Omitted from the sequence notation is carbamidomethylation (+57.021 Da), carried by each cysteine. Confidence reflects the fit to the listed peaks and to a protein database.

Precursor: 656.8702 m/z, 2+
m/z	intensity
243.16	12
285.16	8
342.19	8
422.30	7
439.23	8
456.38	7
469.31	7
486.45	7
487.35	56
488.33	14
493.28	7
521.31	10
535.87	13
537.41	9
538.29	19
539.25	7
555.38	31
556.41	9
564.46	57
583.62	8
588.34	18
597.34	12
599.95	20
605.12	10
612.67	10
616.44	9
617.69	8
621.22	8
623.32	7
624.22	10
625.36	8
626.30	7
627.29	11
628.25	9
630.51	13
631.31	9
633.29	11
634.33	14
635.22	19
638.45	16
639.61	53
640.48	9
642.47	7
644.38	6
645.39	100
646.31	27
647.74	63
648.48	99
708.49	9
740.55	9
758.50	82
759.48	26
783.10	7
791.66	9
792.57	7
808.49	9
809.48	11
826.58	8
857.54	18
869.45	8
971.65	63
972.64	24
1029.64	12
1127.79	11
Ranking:
1) NAGVNVLGTPSRK (very strong, 99%)
Formula: C55H97N19O18
Intensity explained: 63%
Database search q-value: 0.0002
Protein match: Uncharacterized protein (CHLRE_06g280050v5, A0A2K3DPK1)
Position in protein: 710-722
Protein's organism: Chlamydomonas reinhardtii
Observed mass: 1311.726 Da
Residues the ladder does not order: P10-K13
Fragment matches: y4 (487.35), y5 +T (588.34), y6 +G (645.39), y7 +L (758.50), y8 +V (857.54), y9 +N (971.65), y9++ (486.45), y10++ +V (535.87), y11 +G (1127.79), y11++ (564.46), y12++ +A (599.95), b3 +NAG (243.16), b4 +V (342.19), b5 +N (456.38), b6 +V (555.38), b9 +LGT (826.58), y2-H2O (285.16), y4-H2O (469.31), b5-NH3 (439.23), b6-H2O (537.41), b6-NH3 (538.29), b8-NH3 (708.49), b9-H2O (808.49), b9-NH3 (809.48), prec-H2O++ (647.74), y4 isotope (488.33), b6-NH3 isotope (539.25), b6 isotope (556.41), y6 isotope (646.31), y7 isotope (759.48), y9 isotope (972.64)

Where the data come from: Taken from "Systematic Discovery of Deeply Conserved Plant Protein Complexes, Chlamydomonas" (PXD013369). In terms of species, the sample is from Chlamydomonas reinhardtii. Peptides were generated by digestion with trypsin. Expect fragment mass errors of up to 0.5 m/z.